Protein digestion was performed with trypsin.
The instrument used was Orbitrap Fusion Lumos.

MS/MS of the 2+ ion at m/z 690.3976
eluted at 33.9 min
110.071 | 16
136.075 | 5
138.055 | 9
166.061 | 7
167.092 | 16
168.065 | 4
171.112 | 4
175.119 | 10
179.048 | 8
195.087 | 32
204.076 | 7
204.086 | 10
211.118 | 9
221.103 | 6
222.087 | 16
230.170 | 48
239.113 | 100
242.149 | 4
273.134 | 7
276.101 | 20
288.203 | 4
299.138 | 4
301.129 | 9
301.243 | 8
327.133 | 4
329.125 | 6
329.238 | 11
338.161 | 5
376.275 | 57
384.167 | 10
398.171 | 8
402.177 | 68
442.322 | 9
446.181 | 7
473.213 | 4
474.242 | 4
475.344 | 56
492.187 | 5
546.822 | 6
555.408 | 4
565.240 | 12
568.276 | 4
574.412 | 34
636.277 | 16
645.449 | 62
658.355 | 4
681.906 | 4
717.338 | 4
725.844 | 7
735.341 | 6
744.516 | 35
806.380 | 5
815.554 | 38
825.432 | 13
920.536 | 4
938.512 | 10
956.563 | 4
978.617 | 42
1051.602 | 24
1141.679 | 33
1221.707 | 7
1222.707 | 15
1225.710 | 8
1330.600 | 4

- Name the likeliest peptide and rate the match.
  THYYAVAVVK[TMT6plex]
Match probability: 0.99

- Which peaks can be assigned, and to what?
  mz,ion
239.113,b2
402.177,b3
645.449,y4
376.275,y1
475.344,y2
230.170,whole tag
978.617,y7
815.554,y6
744.516,y5
574.412,y3
1141.679,y8
636.277,b5
110.071,imm. H
565.240,b4
384.167,b3-H2O
301.129,int(HY)
211.118,a2
398.171,int(YYA)
273.134,int(HY-CO)
735.341,b6
221.103,b2-H2O
136.075,imm. Y
806.380,b7
717.338,b6-H2O
242.149,int(AVA)
299.138,int(YY-CO)
327.133,int(YY)
171.112,int(AV)

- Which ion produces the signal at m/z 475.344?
  m/z 475.344 = y2; the last 2 residues (VK), charge 1+.

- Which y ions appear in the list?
  y1, y2, y3, y4, y5, y6, y7 and y8.

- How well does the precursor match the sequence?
  Calc. m/z 690.3979, error -0.4 ppm.